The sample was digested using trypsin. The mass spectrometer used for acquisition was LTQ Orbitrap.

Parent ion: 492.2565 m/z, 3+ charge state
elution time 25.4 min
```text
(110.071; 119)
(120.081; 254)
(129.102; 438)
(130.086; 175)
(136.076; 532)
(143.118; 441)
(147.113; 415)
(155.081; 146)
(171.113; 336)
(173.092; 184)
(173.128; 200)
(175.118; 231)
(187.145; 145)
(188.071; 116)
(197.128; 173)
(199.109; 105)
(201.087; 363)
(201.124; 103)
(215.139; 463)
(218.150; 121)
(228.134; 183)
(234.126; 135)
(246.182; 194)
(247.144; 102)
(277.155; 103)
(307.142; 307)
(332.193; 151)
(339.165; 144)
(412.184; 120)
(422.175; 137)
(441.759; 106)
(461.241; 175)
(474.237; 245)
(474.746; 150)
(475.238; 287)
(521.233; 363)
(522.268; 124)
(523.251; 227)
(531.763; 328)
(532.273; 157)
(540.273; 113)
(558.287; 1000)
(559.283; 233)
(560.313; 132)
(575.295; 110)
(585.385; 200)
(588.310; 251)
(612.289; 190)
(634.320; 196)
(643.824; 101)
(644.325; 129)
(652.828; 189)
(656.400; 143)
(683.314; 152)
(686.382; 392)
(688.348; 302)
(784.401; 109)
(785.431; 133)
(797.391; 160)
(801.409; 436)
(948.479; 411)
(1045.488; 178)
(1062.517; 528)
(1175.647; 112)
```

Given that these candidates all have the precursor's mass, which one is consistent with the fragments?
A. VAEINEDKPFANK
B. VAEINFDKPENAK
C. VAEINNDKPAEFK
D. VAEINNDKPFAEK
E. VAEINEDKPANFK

B fits best. b and y ions matched: 10 for A, 15 for B, 9 for C, 9 for D and 9 for E.

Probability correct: 99%
Peaks accounted for:
ion	m/z
immonium F	120.081
y1-18	129.102
y1-17	130.086
a2	143.118
y1	147.113
b2	171.113
int AE-28	173.092
int AE	201.087
y2-17	201.124
y2	218.150
int IN	228.134
y3	332.193
int PENA	412.184
y4	461.241
y8^2+	474.746
y9-17^2+	523.251
y9^2+	531.763
y5-18	540.273
y5	558.287
y10^2+	588.310
y11-18^2+	643.824
y11-18^2+ 13C	644.325
y11^2+	652.828
y6	686.382
y12^2+	688.348
y7	801.409
y8	948.479
y9-17	1045.488
y9	1062.517